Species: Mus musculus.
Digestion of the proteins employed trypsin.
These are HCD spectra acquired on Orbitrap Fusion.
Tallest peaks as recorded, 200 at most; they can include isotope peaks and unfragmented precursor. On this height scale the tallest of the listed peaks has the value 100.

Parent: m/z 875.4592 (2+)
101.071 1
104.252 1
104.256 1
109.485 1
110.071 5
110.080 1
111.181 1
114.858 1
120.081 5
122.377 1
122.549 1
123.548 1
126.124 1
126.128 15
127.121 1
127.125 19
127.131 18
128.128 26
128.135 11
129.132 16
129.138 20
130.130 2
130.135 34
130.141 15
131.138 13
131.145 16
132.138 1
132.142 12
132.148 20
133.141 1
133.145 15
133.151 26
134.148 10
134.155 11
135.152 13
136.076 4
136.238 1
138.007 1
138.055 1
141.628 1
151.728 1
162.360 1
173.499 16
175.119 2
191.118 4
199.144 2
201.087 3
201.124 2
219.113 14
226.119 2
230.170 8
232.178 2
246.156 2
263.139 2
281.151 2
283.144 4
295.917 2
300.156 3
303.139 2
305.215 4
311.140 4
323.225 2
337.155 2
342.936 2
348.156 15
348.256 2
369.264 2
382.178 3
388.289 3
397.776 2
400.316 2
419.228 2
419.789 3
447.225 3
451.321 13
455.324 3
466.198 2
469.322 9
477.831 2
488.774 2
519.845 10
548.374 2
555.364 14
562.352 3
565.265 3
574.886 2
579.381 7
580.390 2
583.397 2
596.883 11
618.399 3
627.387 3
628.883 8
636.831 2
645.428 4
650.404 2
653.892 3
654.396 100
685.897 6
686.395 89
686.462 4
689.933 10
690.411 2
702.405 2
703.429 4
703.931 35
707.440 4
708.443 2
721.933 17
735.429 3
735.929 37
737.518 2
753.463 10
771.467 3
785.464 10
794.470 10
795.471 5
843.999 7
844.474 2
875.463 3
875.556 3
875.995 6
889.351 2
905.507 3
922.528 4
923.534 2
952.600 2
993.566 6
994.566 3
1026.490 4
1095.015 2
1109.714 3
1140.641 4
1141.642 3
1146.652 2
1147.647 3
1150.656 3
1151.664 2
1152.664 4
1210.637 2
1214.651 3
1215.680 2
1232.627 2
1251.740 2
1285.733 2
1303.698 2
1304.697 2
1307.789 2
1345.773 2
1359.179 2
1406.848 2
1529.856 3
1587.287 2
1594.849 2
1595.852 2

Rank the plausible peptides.
FAEVYFAQSQQK[+304.2071] (99%)

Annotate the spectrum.
101.071 (imm Q), 120.081 (imm F), 126.124 (reporter), 126.128 (reporter), 127.121 (reporter), 127.125 (reporter), 127.131 (reporter), 128.128 (reporter), 128.135 (reporter), 129.132 (reporter), 129.138 (reporter), 130.130 (reporter), 130.135 (reporter), 130.141 (reporter), 131.138 (reporter), 131.145 (reporter), 132.138 (reporter), 132.142 (reporter), 132.148 (reporter), 133.141 (reporter), 133.145 (reporter), 133.151 (reporter), 134.148 (reporter), 134.155 (reporter), 135.152 (reporter), 136.076 (imm Y), 191.118 (a2), 219.113 (b2), 305.215 (intact tag), 348.156 (b3), 419.228 (a4), 447.225 (b4), 451.321 (y1), 488.774 (y6-NH3^2+), 562.352 (y2-NH3), 579.381 (y2), 690.411 (y3-NH3), 707.440 (y3), 708.443 (y3 isotope), 794.470 (y4), 795.471 (y4 isotope), 875.463 (precursor^2+), 905.507 (y5-NH3), 922.528 (y5), 923.534 (y5 isotope), 993.566 (y6), 994.566 (y6 isotope), 1140.641 (y7), 1141.642 (y7 isotope), 1303.698 (y8), 1304.697 (y8 isotope)

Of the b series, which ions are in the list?
b2, b3 and b4.